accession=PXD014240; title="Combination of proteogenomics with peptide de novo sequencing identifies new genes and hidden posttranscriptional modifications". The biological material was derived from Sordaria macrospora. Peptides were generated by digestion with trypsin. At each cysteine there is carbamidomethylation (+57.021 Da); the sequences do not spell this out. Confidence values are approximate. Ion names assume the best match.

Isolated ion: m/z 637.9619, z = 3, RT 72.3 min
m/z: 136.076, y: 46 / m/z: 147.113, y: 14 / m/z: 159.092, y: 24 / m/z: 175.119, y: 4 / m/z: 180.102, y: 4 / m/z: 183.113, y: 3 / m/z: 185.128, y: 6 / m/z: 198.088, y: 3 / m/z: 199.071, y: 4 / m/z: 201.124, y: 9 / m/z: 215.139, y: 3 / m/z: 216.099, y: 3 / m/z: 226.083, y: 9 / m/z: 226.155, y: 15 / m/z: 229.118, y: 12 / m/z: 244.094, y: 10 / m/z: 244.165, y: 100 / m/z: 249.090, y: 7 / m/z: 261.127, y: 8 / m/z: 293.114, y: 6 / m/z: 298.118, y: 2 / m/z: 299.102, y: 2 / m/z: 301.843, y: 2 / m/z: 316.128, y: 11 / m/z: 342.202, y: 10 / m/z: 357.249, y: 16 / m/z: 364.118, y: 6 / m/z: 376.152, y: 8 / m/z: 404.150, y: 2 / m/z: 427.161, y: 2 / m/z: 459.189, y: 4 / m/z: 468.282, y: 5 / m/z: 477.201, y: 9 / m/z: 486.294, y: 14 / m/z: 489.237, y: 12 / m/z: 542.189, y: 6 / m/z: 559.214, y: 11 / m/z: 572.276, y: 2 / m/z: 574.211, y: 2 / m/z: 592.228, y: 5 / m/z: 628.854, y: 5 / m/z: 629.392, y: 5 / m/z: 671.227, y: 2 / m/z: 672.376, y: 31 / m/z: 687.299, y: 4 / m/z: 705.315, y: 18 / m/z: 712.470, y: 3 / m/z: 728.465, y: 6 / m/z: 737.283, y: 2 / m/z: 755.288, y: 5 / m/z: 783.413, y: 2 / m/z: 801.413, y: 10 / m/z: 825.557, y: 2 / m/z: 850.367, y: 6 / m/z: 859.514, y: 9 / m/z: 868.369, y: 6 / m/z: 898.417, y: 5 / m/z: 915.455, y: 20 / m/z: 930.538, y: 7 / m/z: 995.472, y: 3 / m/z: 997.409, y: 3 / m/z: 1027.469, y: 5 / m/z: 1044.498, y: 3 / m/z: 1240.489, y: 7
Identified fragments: 147.113 = y1; 244.165 = y2; 357.249 = y3; 486.294 = y4; 672.376 = y5; 801.413 = y6; 915.455 = y7; 1044.498 = y8; 229.118 = b2; 342.202 = b3; 489.237 = b4; 705.315 = b6; 868.369 = b7; 997.409 = b8; 226.155 = y2-H2O; 468.282 = y4-H2O; 1027.469 = y8-NH3; 572.276 = b5-H2O; 687.299 = b6-H2O; 850.367 = b7-H2O; 201.124 = a2; 216.099 = int. EN-CO; 226.083 = int. EN-H2O; 244.094 = int. EN; 249.090 = int. M[+15.9949]T; 261.127 = int. IM[+15.9949]; 293.114 = int. YE; 298.118 = int. EW-H2O; 316.128 = int. EW; 364.118 = int. M[+15.9949]TD; 376.152 = int. DIM[+15.9949]; 477.201 = int. DIM[+15.9949]T; 559.214 = int. ENEW; 136.076 = immonium Y; 159.092 = immonium W
Best candidate: IDIM[+15.9949]TDYENEWEIPK
Reliability: almost certain
Lower-ranked matches: none close
Modifications: oxidation on M4; Error: +1.6 ppm; Share of listed intensity explained: 80%; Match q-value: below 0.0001; Taxon: Sordaria macrospora; Neutral mass: 1910.864 Da; Stretches of unproven order: I1-D2, T5-D6